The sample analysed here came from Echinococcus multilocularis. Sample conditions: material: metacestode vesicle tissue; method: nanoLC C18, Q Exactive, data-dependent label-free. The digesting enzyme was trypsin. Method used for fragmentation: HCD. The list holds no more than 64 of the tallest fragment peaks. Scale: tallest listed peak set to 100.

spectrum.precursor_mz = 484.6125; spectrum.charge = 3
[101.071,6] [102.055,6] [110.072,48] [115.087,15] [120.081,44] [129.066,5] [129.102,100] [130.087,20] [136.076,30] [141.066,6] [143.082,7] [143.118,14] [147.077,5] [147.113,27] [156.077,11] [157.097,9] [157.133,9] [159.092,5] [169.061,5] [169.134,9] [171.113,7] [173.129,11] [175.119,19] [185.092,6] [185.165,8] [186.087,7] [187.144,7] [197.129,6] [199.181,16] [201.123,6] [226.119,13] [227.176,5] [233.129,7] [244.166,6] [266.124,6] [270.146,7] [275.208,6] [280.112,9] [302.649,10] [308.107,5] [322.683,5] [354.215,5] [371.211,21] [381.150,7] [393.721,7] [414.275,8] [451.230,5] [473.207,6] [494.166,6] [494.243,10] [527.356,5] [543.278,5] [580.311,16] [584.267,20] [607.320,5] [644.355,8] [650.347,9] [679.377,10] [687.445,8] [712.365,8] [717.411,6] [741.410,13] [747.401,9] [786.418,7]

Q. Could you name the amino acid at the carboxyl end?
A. The residue is lysine (K).

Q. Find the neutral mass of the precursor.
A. With 1.00728 as the proton mass, (m/z − 1.00728) × 3 = 1450.816 Da.

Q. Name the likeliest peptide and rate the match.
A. HQDIIKLEQSIK (99%)

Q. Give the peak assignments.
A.
| m/z | ion |
|---|---|
| 147.113 | y1 |
| 717.411 | y6 |
| 266.124 | b2 |
| 381.150 | b3 |
| 607.320 | b5 |
| 129.102 | y1-H2O |
| 130.087 | y1-NH3 |
| 644.355 | b11-H2O++ |
| 101.071 | Imm-Q |
| 102.055 | Imm-E |
| 110.072 | Imm-H |

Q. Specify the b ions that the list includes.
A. b2, b3 and b5.